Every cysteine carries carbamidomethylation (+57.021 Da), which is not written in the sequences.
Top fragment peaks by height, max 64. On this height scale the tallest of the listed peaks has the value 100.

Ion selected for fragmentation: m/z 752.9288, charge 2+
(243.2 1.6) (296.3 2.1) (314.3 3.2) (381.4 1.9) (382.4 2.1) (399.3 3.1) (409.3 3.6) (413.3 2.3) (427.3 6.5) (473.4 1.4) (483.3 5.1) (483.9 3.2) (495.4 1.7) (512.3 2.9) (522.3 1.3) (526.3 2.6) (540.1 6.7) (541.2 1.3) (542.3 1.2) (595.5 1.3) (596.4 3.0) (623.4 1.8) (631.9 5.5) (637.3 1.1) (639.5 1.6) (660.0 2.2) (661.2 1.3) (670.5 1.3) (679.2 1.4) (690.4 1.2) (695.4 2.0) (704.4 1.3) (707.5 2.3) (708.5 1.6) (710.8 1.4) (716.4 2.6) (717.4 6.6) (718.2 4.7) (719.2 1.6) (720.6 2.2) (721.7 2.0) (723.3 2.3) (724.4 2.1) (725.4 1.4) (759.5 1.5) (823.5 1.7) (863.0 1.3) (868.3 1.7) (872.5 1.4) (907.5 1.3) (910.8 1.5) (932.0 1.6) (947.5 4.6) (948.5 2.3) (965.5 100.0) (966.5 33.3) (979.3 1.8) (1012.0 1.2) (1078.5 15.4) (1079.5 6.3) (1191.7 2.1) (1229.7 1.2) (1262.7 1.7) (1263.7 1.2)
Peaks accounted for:
* 413.3 = y3+
* 526.3 = y4+
* 965.5 = y8+
* 483.3 = y8++
* 1078.5 = y9+
* 1191.7 = y10+
* 596.4 = y10++
* 631.9 = y11++
* 314.3 = b3+
* 427.3 = b4+
* 947.5 = y8-H2O+
* 296.3 = b3-H2O+
* 409.3 = b4-H2O+
* 399.3 = a4+
* 512.3 = a5+
* 966.5 = y8+ 13C
* 1079.5 = y9+ 13C
Call: EIALLPDNLLHTR, 99%
Modifications: none
Elemental formula: C67H113N19O20
Error: +1.4 ppm
Share of listed intensity explained: 69%
Cleavages seen: 6 of 12
Source protein: [Pyruvate dehydrogenase (acetyl-transferring)] kinase, mitochondrial (Pdk, P91622)
Position in protein: 68-80
Organism: Drosophila melanogaster
Observed mass: 1503.843 Da

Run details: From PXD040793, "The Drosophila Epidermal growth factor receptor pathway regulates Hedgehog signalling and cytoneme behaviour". Origin (species): Drosophila melanogaster. The study asks how the EGFR pathway regulates Hedgehog signalling and cytoneme behaviour in Drosophila epithelia, with a focus on the Hh co-receptor Ihog. To find Ihog-binding proteins, larvae expressing Ihog-RFP or RFP alone were lysed, the tagged proteins were pulled down with RFP-Trap beads, and the co-precipitated proteins were identified by LC-MS/MS. Recorded for this sample: material: whole larvae; genotype: act-Gal4, Gal80ts > UAS-Ihog-RFP; treatment: RFP-Trap pull-down of Ihog-RFP; time: 18 h transgene expression; extract: RFP-Trap immunoprecipitate. Enzymatic digestion was performed using trypsin. Fragmentation was carried out by CID, with LTQ Orbitrap Velos as the instrument. MS2 resolution: low (0.5 m/z tolerance).